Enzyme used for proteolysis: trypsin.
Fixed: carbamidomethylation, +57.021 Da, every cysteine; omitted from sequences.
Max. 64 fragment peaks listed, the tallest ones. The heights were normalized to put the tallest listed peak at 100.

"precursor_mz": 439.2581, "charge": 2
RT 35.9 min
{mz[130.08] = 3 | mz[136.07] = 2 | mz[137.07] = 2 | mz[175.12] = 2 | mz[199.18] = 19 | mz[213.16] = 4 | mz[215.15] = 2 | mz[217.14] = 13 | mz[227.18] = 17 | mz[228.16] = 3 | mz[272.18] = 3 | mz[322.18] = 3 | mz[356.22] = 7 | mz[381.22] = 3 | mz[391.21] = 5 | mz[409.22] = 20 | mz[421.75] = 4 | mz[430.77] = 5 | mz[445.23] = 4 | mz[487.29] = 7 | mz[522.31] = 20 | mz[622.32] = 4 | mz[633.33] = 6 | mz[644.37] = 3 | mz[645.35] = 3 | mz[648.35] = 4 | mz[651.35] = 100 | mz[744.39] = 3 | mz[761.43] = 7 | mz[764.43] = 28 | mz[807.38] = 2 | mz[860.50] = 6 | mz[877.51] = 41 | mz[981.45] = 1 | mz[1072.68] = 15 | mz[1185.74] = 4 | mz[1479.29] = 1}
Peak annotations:
175.12,y1
227.18,b2
356.22,b3
391.21,y3-H2O
409.22,y3
522.31,y4
651.35,y5
764.43,y6
877.51,precursor
Matches:
1. LLELYAR (75%)
2. ILELSFR (5%)
3. IIELSFR (5%)
Neutral mass: 876.502 Da